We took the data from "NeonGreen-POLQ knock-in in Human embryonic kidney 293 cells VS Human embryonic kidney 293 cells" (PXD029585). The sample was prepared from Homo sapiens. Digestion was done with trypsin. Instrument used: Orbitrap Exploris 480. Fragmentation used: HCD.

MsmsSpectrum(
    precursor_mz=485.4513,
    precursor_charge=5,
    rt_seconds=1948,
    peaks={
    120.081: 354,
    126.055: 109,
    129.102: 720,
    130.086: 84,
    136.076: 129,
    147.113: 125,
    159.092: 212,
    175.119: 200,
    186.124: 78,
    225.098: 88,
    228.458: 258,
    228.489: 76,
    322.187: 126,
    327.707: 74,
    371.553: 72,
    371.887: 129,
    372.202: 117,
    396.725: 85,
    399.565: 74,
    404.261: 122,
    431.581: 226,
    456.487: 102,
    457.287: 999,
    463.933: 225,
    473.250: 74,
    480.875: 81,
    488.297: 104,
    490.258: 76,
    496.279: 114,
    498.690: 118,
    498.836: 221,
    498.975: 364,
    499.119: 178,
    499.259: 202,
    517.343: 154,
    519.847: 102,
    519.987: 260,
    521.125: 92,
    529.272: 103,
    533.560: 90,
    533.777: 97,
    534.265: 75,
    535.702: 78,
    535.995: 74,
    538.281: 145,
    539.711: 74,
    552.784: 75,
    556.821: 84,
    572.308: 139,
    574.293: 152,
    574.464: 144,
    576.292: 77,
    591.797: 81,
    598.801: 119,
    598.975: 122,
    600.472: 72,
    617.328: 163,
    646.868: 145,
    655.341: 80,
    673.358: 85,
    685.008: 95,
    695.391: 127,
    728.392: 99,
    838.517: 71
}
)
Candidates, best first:
1. KSGVSDHWALDDHHALHLTRK: probable, 90%
Molecular formula: C106H163N35O31
Error: -2.2 ppm
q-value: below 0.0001
From protein: Methylcrotonoyl-CoA carboxylase beta chain, mitochondrial (MCCC2, Q9HCC0)
Protein positions: 269-289
Measured neutral mass: 2422.220 Da
Stretches of unproven order: K1-D6, H7-A9, L10-D12, A15-L16, T19-R20
Peak assignments:
147.11: y1
404.26: y3
517.34: y4
327.71: y5 2+
838.52: y7
488.30: y8 2+
556.82: y9 2+
371.55: y9 3+
728.39: y12 2+
617.33: y15 3+
574.29: b6
129.10: y1-H2O
130.09: y1-NH3
159.09: imm W